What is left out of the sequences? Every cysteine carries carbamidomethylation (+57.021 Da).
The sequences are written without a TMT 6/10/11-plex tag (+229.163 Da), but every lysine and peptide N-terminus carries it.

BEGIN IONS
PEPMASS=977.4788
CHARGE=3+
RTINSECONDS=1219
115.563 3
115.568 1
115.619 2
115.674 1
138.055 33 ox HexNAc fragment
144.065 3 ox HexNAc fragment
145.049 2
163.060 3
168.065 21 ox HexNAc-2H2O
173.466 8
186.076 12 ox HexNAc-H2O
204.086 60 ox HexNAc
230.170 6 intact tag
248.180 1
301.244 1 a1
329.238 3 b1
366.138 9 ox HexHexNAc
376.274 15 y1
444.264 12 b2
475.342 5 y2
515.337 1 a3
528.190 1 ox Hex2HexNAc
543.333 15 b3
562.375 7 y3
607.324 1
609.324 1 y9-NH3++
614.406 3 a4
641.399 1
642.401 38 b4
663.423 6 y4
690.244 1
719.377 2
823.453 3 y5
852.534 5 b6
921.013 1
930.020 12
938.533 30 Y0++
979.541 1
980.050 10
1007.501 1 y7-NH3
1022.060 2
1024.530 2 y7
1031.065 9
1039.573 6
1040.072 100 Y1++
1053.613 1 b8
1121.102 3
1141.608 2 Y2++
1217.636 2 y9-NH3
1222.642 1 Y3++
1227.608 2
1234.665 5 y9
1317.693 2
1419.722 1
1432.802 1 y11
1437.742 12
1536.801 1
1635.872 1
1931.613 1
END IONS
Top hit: VDVVPLSN[Glycan:HexNAc2Hex4]CTSVK, 0.90
Modifications: an N-glycan of composition HexNAc2Hex4 on N8
Molecular formula: C116[13C]8H210N20[15N]2O55S
Theoretical neutral mass: 2929.4242 Da
Precursor error: -3.3 ppm
Bond coverage: 10 of 12
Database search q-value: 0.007
Protein match: Serine-type endopeptidase-like protein (CTHT_0039850, G0S8P3)
Residues: 800-812
Precursor neutral mass: 2929.415 Da

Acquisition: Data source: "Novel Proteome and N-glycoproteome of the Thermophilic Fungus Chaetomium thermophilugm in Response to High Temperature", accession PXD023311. The sample comes from Thermochaetoides thermophila. Conditions of this sample: strain: CGMCC 3.17990; material: mycelium; medium: CCM medium; time: 3 days growth; temperature: 30, 50 and 55 °C mixed in one TMT set; fraction: 9. Cleavage enzyme: trypsin. Acquired on Q Exactive Plus with HCD.